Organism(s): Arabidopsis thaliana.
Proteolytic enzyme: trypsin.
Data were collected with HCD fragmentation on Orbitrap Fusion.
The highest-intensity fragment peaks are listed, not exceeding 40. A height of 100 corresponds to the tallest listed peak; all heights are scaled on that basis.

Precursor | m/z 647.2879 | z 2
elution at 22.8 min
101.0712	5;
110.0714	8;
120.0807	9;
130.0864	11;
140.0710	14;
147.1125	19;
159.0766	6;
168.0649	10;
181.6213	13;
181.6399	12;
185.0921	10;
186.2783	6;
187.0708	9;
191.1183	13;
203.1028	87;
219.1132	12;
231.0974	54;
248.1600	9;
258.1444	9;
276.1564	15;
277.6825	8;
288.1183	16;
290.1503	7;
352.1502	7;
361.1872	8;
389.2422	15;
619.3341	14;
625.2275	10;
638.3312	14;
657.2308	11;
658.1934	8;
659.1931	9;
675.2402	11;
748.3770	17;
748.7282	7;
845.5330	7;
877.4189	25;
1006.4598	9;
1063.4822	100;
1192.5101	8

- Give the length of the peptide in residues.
  11 residues long.

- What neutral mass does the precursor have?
  In daltons, 1292.561, from (m/z − 1.00728) × 2.

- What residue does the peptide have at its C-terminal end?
  Lysine, i.e. K.

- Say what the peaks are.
  y1-NH3 (130.0864); y1 (147.1125); int(EG-CO) (159.0766); int(EG) (187.0708); a2 (203.1028); b2 (231.0974); y2-H2O (258.1444); y2 (276.1564); b3 (288.1183); y3 (389.2422); y5 (619.3341); b6-H2O (657.2308); b6 (675.2402); y6 (748.3770); y7 (877.4189); y8 (1006.4598); y9 (1063.4822); y10 (1192.5101)

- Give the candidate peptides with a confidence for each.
    TEGEEETEIEK 99%